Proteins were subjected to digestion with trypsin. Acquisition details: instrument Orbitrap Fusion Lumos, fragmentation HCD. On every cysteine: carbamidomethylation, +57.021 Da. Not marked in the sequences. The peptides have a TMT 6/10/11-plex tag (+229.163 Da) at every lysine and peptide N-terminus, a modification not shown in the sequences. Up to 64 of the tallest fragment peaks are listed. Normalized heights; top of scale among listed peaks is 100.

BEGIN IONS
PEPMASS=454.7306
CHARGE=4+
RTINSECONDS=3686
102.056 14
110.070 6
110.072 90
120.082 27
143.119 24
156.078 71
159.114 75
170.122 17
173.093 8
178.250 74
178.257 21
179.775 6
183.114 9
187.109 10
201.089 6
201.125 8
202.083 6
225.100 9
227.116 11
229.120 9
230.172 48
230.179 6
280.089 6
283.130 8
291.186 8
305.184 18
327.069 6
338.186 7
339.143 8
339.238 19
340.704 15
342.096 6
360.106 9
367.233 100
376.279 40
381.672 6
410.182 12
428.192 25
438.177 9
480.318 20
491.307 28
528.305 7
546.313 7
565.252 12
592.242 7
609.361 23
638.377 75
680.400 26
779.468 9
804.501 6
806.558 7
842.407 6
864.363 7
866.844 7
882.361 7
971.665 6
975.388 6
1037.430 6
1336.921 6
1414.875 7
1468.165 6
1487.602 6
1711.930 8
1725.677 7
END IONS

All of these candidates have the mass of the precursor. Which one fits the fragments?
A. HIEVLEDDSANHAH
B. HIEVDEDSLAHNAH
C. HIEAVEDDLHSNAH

Option C: HIEAVEDDLHSNAH. Matching the b and y ions to the spectrum gives 6 for A, 6 for B and 13 for C.

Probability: 99%
Annotated peaks: b1 (367.233); Imm-H (110.072); y1 (156.078); intact tag (230.172); b4 (680.400); y4 (428.192); b3 (609.361); b2 (480.318); a1 (339.238); b3++ (305.184); b4++ (340.704); Imm-E (102.056); y4-H2O (410.182); y5 (565.252); y2 (227.116); internal EDD (360.106); b5 (779.468); internal HSN (339.143); y5++ (283.130); internal LHS (338.186); y9 (1037.430); internal EDD-H2O (342.096)